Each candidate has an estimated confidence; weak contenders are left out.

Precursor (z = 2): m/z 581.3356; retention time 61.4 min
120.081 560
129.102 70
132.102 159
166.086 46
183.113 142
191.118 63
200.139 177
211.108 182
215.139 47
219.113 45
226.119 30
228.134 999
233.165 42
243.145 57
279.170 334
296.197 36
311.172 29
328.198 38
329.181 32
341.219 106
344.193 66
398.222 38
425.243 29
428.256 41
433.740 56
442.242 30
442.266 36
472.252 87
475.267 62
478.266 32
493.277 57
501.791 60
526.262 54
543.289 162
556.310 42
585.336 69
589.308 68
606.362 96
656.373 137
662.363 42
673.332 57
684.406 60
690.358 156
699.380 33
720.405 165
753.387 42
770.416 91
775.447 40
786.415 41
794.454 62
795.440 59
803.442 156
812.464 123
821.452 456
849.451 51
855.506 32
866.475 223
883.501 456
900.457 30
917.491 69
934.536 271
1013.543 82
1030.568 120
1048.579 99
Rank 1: LNITNKQAFI (99%)
Formula: C53H88N14O15 | Calculated monoisotopic mass: 1160.6554 Da | Share of listed intensity explained: 78% | Bond coverage: 9 of 9 | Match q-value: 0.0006 | Protein's organism: Homo sapiens | Observed mass: 1160.657 Da
Marked peaks: b2 (228.13), imm. F (120.08), y7 (821.45), b8 (883.50), y2 (279.17), y8 (934.54), b8-NH3 (866.48), b2-NH3 (211.11), a2 (200.14), y6 (720.41), y1 (132.10), y7-H2O (803.44), b7 (812.46), b9 (1030.57), b3 (341.22), y9 (1048.58), y5 (606.36), internal-TNKQ (472.25), b9-NH3 (1013.54), internal-TNK (344.19), internal-AF-CO (191.12), b7-H2O (794.45), internal-KQAF (475.27), b6 (684.41), b7-NH3 (795.44), internal-NK (243.15), b8-NH3++ (433.74), internal-IT (215.14), internal-AF (219.11), b5 (556.31), internal-KQA (328.20), b7-NH3++ (398.22), b4 (442.27), a8 (855.51), y4 (478.27), internal-NIT (329.18), internal-NKQA (442.24), internal-NIT-H2O (311.17), b4-NH3 (425.24)

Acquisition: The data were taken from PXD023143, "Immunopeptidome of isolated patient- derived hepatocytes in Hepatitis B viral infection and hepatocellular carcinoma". Species of origin: Homo sapiens. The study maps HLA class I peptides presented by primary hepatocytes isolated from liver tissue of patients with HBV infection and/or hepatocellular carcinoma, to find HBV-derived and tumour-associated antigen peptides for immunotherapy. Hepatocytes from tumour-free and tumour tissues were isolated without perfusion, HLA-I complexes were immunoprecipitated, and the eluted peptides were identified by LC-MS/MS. Experimental condition: extract: HLA-I bound peptides (immunoprecipitation). The peptides were measured without protease digestion. The instrument was Orbitrap Fusion Lumos, and the fragmentation method was HCD.